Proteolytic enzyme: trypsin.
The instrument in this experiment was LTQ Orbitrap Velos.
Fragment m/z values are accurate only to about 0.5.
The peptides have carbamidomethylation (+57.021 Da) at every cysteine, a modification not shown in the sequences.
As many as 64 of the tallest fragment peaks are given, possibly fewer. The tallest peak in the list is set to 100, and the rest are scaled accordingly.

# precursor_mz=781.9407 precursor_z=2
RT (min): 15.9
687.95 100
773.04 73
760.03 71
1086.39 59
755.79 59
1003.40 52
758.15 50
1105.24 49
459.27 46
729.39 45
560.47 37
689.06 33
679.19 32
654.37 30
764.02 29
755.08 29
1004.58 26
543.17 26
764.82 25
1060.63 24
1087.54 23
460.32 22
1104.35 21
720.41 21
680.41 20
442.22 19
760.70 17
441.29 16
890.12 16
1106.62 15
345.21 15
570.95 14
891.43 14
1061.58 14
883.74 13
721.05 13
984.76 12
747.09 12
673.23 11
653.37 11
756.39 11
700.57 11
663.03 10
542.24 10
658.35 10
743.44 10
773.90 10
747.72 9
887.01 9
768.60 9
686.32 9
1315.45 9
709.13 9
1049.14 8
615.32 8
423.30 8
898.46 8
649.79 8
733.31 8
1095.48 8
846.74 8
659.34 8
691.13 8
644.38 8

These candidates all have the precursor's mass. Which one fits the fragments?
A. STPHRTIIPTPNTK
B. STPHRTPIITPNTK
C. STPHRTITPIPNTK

The answer is B. Ion matches (b and y): 14 for A, 16 for B and 12 for C.

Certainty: high, 99%
Fragment annotation: y12++ 687.95, prec-H2O++ 773.04, b9 1003.40, y4 459.27, y5 560.47, b9 isotope 1004.58, y4-NH3 or y8++ 442.22, y4-H2O 441.29, y3-NH3 345.21, y10++ 570.95, y8 883.74, y9 984.76, y6 673.23, y5-H2O 542.24, b4 423.30